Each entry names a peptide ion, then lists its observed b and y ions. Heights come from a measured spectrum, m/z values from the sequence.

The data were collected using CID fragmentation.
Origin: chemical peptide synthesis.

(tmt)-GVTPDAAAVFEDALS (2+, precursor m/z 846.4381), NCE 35
    386.260 : 21 "b2"
    487.308 : 21 "b3"
    534.241 : 5 "y5"
    681.309 : 32 "y6"
    699.387 : 5 "b5"
    770.425 : 16 "b6"
    780.377 : 21 "y7"
    912.499 : 21 "b8"
    1011.567 : 100 "b9"
    1158.636 : 16 "b10"
    1205.568 : 11 "y12"
    1287.678 : 5 "b11"
    1306.616 : 16 "y13"
    1473.742 : 5 "b13"

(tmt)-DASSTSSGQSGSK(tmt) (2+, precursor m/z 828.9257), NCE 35
    345.197 : 89 "b1"
    376.276 : 28 "y1"
    396.724 : 3 "y6++"
    416.234 : 23 "b2"
    440.240 : 12 "y7++"
    463.308 : 18 "y2"
    503.266 : 49 "b3"
    520.329 : 37 "y3"
    534.280 : 9 "y9++"
    590.298 : 36 "b4"
    607.361 : 73 "y4"
    621.312 : 5 "y11++"
    656.831 : 6 "y12++"
    691.346 : 44 "b5"
    735.420 : 27 "y5"
    778.378 : 12 "b6"
    792.441 : 100 "y6"
    865.410 : 29 "b7"
    879.473 : 47 "y7"
    922.432 : 28 "b8"
    966.505 : 60 "y8"
    1050.490 : 51 "b9"
    1067.553 : 41 "y9"
    1137.522 : 19 "b10"
    1154.585 : 9 "y10"
    1194.544 : 15 "b11"
    1241.617 : 37 "y11"
    1281.576 : 19 "b12"
    1312.654 : 60 "y12"

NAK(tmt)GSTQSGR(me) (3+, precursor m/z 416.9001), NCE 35
    186.087 : 23 "b2"
    189.135 : 31 "y1"
    231.127 : 4 "y4++"
    246.156 : 5 "y2"
    272.176 : 21 "b3++"
    281.651 : 20 "y5++"
    300.687 : 71 "b4++"
    325.167 : 3 "y6++"
    333.188 : 71 "y3"
    344.203 : 64 "b5++"
    353.678 : 14 "y7++"
    394.727 : 24 "b6++"
    458.756 : 12 "b7++"
    461.247 : 76 "y4"
    532.307 : 100 "y8++"
    543.345 : 38 "b3"
    562.294 : 52 "y5"
    600.367 : 18 "b4"
    649.326 : 20 "y6"
    687.399 : 4 "b5"
    706.348 : 77 "y7"
    1003.537 : 3 "b8"

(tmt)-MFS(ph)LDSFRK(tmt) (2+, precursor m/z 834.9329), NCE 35
    361.211 : 6 "b1"
    376.276 : 31 "y1"
    383.742 : 1 "y4++"
    497.798 : 3 "y6++"
    508.279 : 9 "b2"
    532.377 : 7 "y2"
    647.299 : 15 "b8++"
    654.831 : 3 "y8++"
    675.277 : 7 "b3"
    679.445 : 12 "y3"
    766.477 : 100 "y4"
    788.362 : 33 "b4"
    881.504 : 9 "y5"
    903.388 : 42 "b5"
    990.421 : 1 "b6"
    994.588 : 19 "y6"
    1161.587 : 2 "y7"
    1293.590 : 11 "b8"
    1308.655 : 2 "y8"